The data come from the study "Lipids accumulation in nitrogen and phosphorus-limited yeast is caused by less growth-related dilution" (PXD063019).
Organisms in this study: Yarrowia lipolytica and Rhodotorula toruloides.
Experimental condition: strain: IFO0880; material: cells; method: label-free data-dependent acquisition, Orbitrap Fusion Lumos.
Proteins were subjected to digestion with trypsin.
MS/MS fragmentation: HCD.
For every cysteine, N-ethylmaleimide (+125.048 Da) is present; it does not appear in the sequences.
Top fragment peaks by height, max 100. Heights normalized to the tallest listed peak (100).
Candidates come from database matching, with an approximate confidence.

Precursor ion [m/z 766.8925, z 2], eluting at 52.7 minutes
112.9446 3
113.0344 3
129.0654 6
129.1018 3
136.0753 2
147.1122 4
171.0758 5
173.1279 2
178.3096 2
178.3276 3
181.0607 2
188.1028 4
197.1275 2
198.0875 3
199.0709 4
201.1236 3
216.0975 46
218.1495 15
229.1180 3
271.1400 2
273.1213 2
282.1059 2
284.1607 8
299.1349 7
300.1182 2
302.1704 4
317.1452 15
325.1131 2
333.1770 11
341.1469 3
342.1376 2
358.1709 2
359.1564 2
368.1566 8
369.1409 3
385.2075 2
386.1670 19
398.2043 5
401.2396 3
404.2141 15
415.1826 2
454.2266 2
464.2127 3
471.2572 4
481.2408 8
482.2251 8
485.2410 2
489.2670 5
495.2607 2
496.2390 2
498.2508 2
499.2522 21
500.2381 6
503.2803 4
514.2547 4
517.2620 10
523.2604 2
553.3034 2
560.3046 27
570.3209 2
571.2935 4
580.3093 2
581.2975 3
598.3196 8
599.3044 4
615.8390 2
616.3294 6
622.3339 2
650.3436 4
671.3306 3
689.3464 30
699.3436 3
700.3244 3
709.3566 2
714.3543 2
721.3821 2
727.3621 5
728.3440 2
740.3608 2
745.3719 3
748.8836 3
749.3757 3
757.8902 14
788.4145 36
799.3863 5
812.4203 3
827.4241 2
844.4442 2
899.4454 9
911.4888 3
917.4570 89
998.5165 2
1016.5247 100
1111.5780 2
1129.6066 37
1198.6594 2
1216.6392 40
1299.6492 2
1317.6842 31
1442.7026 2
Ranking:
#1 TNTSLVQ[Deamidated]VEGVADAK	99%
Modifications: deamidation on Q7 | Chemical formula: C64H109N17O26 | Bonds covered: 13 of 14 | Measured neutral mass: 1531.770 Da | Order taken from the database: T1-N2
Identified fragments:
y1: 147.1122
y2: 218.1495
y3: 333.1770
y4: 404.2141
y5: 503.2803
y6: 560.3046
y7: 689.3464
y8: 788.4145
y9: 917.4570
y10: 1016.5247
y11: 1129.6066
y12: 1216.6392
y13: 1317.6842
b2: 216.0975
b3: 317.1452
b5: 517.2620
b6: 616.3294
b7: 745.3719
b8: 844.4442
y1-H2O: 129.1018
y2-NH3: 201.1236
y7-H2O: 671.3306
y9-H2O: 899.4454
y10-H2O: 998.5165
y13-H2O++: 650.3436
b2-H2O: 198.0875
b2-NH3: 199.0709
b3-H2O: 299.1349
b3-NH3: 300.1182
b4-H2O: 386.1670
b5-H2O: 499.2522
b5-NH3: 500.2381
b6-H2O: 598.3196
b6-NH3: 599.3044
b7-H2O: 727.3621
b7-NH3: 728.3440
a2: 188.1028
a5: 489.2670
prec-H2O++: 757.8902
internal-VQ[Deamidated]: 229.1180
internal-TSL-H2O: 284.1607
internal-TSL: 302.1704
internal-VEGV: 385.2075
internal-TSLV: 401.2396
internal-Q[Deamidated]VEG: 415.1826